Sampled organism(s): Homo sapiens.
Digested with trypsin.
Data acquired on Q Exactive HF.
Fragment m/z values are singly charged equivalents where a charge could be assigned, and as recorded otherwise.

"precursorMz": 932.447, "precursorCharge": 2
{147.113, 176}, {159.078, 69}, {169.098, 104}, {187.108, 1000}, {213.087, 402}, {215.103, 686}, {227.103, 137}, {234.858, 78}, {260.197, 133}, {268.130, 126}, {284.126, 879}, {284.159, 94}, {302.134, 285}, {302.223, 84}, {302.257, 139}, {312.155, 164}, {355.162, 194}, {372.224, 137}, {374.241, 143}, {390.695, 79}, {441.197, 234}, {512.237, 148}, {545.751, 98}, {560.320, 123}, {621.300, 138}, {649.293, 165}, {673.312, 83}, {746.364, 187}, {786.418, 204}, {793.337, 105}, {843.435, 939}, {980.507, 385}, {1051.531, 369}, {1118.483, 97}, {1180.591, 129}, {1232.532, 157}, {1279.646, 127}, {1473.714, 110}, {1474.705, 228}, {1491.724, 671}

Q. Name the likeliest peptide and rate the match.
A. DVSAPDVEAHGPEWNLK
Conf.: secure

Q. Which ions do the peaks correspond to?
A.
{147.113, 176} y1+, {159.078, 69} int. SA, {169.098, 104} int. AP, {187.108, 1000} a2+, {213.087, 402} int. PD, {215.103, 686} b2+, {227.103, 137} int. PE, {234.858, 78} ?, {260.197, 133} y2+, {268.130, 126} ?, {284.126, 879} b3-H2O+, {284.159, 94} ?, {302.134, 285} b3+, {302.223, 84} ?, {302.257, 139} ?, {312.155, 164} int. PDV, {355.162, 194} b4-H2O+, {372.224, 137} ?, {374.241, 143} y3+, {390.695, 79} ?, {441.197, 234} int. PDVE, {512.237, 148} int. PDVEA, {545.751, 98} ?, {560.320, 123} y4+, {621.300, 138} ?, {649.293, 165} int. PDVEAH, {673.312, 83} ?, {746.364, 187} y13++, {786.418, 204} y6+, {793.337, 105} ?, {843.435, 939} y7+, {980.507, 385} y8+, {1051.531, 369} y9+, {1118.483, 97} ?, {1180.591, 129} y10+, {1232.532, 157} ?, {1279.646, 127} y11+, {1473.714, 110} y13-H2O+, {1474.705, 228} y13-NH3+, {1491.724, 671} y13+

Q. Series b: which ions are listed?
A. b2 and b3.

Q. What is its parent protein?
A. Neuroblast differentiation-associated protein AHNAK (AHNAK, Q09666), residues 611 to 627.

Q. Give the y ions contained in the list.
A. y1, y2, y3, y4, y6, y7, y8, y9, y10, y11 and y13.

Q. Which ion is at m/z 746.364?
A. The peak at m/z 746.364 is y13++: the last 13 residues (PDVEAHGPEWNLK), charge 2+.